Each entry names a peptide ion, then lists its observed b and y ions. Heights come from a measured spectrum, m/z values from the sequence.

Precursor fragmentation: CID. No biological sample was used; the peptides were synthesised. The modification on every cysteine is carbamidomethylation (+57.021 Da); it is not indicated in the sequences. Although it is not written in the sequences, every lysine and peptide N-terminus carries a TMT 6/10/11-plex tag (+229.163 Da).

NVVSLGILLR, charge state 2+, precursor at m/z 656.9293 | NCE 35
    288.203:40 (y2)
    342.742:50 (y6^2)
    344.213:629 (b1)
    386.258:10 (y7^2)
    401.287:70 (y3)
    443.282:609 (b2)
    485.326:10 (y9^2)
    514.371:130 (y4)
    542.350:490 (b3)
    571.393:230 (y5)
    629.382:300 (b4)
    684.477:150 (y6)
    742.466:200 (b5)
    771.509:639 (y7)
    799.488:839 (b6)
    870.577:999 (y8)
    912.572:769 (b7)
    969.646:549 (y9)
    1025.656:609 (b8)
    1138.740:320 (b9)

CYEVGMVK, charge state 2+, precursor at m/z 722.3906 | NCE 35
    376.276:470 (y1)
    390.201:390 (b1)
    475.344:290 (y2)
    553.264:200 (b2)
    606.385:160 (y3)
    663.406:919 (y4)
    682.307:999 (b3)
    762.474:679 (y5)
    781.375:509 (b4)
    838.397:270 (b5)
    891.517:330 (y6)
    969.437:380 (b6)
    1054.580:460 (y7)
    1068.506:360 (b7)

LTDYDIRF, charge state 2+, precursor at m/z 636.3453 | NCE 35
    343.254:20 (b1)
    435.271:859 (y3)
    553.806:60 (b7^2)
    559.329:190 (b3)
    713.362:110 (y5)
    722.392:10 (b4)
    837.419:999 (b5)
    929.436:20 (y7)
    950.503:20 (b6)

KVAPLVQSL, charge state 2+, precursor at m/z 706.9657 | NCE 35
    347.193:20 (y3)
    427.797:40 (b4^2)
    484.339:210 (b5^2)
    533.873:320 (b6^2)
    559.345:10 (y5)
    587.428:50 (b1)
    597.902:999 (b7^2)
    641.418:290 (b8^2)
    656.398:110 (y6)
    686.497:70 (b2)
    727.435:20 (y7)
    757.534:230 (b3)
    967.670:100 (b5)
    1066.739:210 (b6)
    1194.797:20 (b7)

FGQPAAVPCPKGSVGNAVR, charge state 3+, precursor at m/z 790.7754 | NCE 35
    230.137:50 (y4^2)
    345.224:10 (y3)
    377.239:100 (b1)
    434.260:100 (b2)
    459.267:10 (y4)
    516.289:40 (y5)
    558.838:10 (y9^2)
    562.319:599 (b3)
    607.364:230 (y10^2)
    615.357:30 (y6)
    659.371:30 (b4)
    687.380:50 (y11^2)
    702.389:80 (y7)
    730.409:180 (b5)
    735.906:999 (y12^2)
    759.411:170 (y8)
    801.446:440 (b6)
    806.458:70 (b11^2)
    820.959:80 (y14^2)
    834.968:10 (b12^2)
    856.477:60 (y15^2)
    878.484:50 (b13^2)
    900.514:519 (b7)
    905.004:839 (y16^2)
    928.019:30 (b14^2)
    956.529:30 (b15^2)
    969.033:10 (y17^2)
    997.567:190 (b8)
    1013.551:70 (b16^2)
    1049.069:120 (b17^2)
    1098.604:150 (b18^2)
    1116.669:20 (y9)
    1157.598:50 (b9)
    1213.721:150 (y10)
    1373.752:30 (y11)
    1470.805:340 (y12)
    1569.873:20 (y13)
    1809.000:10 (y16)

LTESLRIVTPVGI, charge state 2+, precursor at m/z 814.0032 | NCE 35
    343.254:217 (b1)
    385.245:217 (y4)
    444.302:65 (b2)
    465.285:174 (b6^2)
    484.319:43 (y9^2)
    486.292:130 (y5)
    521.827:130 (b7^2)
    571.361:174 (b8^2)
    573.345:217 (b3)
    585.361:22 (y6)
    592.356:22 (y11^2)
    621.885:282 (b9^2)
    660.377:130 (b4)
    670.411:174 (b10^2)
    698.445:22 (y7)
    719.945:999 (b11^2)
    748.456:782 (b12^2)
    773.461:130 (b5)
    854.546:65 (y8)
    929.562:87 (b6)
    967.630:87 (y9)
    1042.646:65 (b7)
    1054.662:304 (y10)
    1141.714:326 (b8)
    1183.704:152 (y11)
    1242.762:456 (b9)
    1284.752:456 (y12)

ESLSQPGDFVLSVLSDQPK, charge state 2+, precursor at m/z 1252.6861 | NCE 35
    359.213:30 (b1)
    376.276:150 (y1)
    446.245:70 (b2)
    473.328:320 (y2)
    559.329:160 (b3)
    601.387:390 (y3)
    646.361:160 (b4)
    657.895:20 (y10^2)
    716.414:80 (y4)
    774.419:609 (b5)
    788.943:30 (y12^2)
    803.446:220 (y5)
    817.454:10 (y13^2)
    865.980:30 (y14^2)
    871.472:30 (b6)
    916.530:260 (y6)
    928.494:50 (b7)
    1015.599:90 (y7)
    1030.067:10 (y17^2)
    1043.521:689 (b8)
    1073.583:40 (y18^2)
    1102.631:260 (y8)
    1190.589:200 (b9)
    1215.715:589 (y9)
    1289.657:160 (b10)
    1314.783:90 (y10)
    1402.742:220 (b11)
    1461.851:589 (y11)
    1489.774:80 (b12)
    1576.878:60 (y12)
    1588.842:130 (b13)
    1633.900:80 (y13)
    1701.926:200 (b14)
    1730.953:999 (y14)
    1788.958:50 (b15)
    1859.011:40 (y15)
    1903.985:709 (b16)
    1946.043:70 (y16)

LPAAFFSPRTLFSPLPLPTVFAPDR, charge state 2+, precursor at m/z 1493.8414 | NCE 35
    458.236:20 (y4)
    511.344:40 (b3)
    582.381:80 (b4)
    605.304:40 (y5)
    704.373:30 (y6)
    729.450:100 (b5)
    876.518:110 (b6)
    885.993:20 (y16^2)
    902.473:130 (y8)
    938.040:40 (b15^2)
    963.550:150 (b7)
    986.567:30 (b16^2)
    1012.570:120 (y18^2)
    1015.557:20 (y9)
    1043.109:60 (b17^2)
    1056.086:50 (y19^2)
    1060.603:10 (b8)
    1112.610:200 (y10)
    1129.620:100 (y20^2)
    1142.159:60 (b19^2)
    1191.693:120 (b20^2)
    1203.154:40 (y21^2)
    1216.704:70 (b9)
    1225.694:20 (y11)
    1238.673:70 (y22^2)
    1265.227:230 (b21^2)
    1274.192:40 (y23^2)
    1300.746:290 (b22^2)
    1317.752:50 (b10)
    1322.747:639 (y12)
    1349.272:40 (b23^2)
    1406.786:999 (b24^2)
    1409.779:150 (y13)
    1430.836:60 (b11)
    1556.847:130 (y14)
    1577.904:100 (b12)
    1664.936:130 (b13)
    1669.931:150 (y15)
    1761.989:10 (b14)
    1770.979:300 (y16)
    1875.073:200 (b15)
    1972.126:30 (b16)

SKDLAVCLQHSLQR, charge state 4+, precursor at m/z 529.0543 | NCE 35
    175.119:52 (y1)
    303.178:52 (y2)
    384.709:13 (y6^2)
    395.247:584 (b3^2)
    416.262:195 (y3)
    441.251:39 (y7^2)
    451.789:234 (b4^2)
    487.308:999 (b5^2)
    503.294:623 (y4)
    521.267:272 (y8^2)
    536.842:571 (b6^2)
    537.641:610 (b10^3)
    566.652:169 (b11^3)
    599.672:26 (y13^3)
    604.346:52 (b12^3)
    606.319:26 (y10^2)
    640.353:688 (y5)
    662.861:104 (y11^2)
    673.399:311 (b8^2)
    674.460:272 (b2)
    720.375:13 (y12^2)
    737.429:765 (b9^2)
    768.411:169 (y6)
    789.487:13 (b3)
    881.495:52 (y7)
    1041.526:13 (y8)
    1072.677:13 (b6)

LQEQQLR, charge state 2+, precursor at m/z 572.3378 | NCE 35
    175.119:170 (y1)
    272.664:30 (y4^2)
    288.203:110 (y2)
    343.254:430 (b1)
    416.262:90 (y3)
    471.313:599 (b2)
    544.320:989 (y4)
    600.355:999 (b3)
    673.363:180 (y5)
    728.414:380 (b4)
    801.421:679 (y6)
    856.473:719 (b5)
    969.557:559 (b6)

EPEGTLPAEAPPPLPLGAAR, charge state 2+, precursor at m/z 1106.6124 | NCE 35
    359.213:130 (b1)
    584.352:90 (y6)
    585.308:140 (b3)
    642.330:40 (b4)
    697.436:20 (y7)
    735.427:10 (y15^2)
    743.377:220 (b5)
    794.488:60 (y8)
    814.462:20 (y17^2)
    856.461:470 (b6)
    891.541:180 (y9)
    927.510:160 (y19^2)
    953.514:30 (b7)
    988.594:999 (y10)
    1024.551:60 (b8)
    1059.631:440 (y11)
    1153.594:320 (b9)
    1188.674:80 (y12)
    1224.631:470 (b10)
    1259.711:50 (y13)
    1321.684:40 (b11)
    1356.763:929 (y14)
    1469.848:110 (y15)
    1570.895:30 (y16)
    1627.917:110 (y17)
    1628.873:90 (b14)
    1854.012:220 (y19)

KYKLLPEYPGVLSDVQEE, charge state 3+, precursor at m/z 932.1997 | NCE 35
    405.162:62 (y3)
    504.230:16 (y4)
    554.378:47 (b3^2)
    587.428:31 (b1)
    610.920:265 (b4^2)
    667.462:812 (b5^2)
    706.289:31 (y6)
    780.510:702 (b7^2)
    819.373:78 (y7)
    862.042:999 (b8^2)
    910.568:16 (b9^2)
    939.079:140 (b10^2)
    975.463:31 (y9)
    988.613:671 (b11^2)
    1045.155:593 (b12^2)
    1072.516:328 (y10)
    1088.671:203 (b13^2)
    1146.185:718 (b14^2)
    1195.719:796 (b15^2)
    1220.833:16 (b4)
    1235.579:62 (y11)
    1259.748:640 (b16^2)
    1324.269:31 (b17^2)
    1333.917:140 (b5)
    1461.674:172 (y13)
    1560.013:16 (b7)
    1723.076:31 (b8)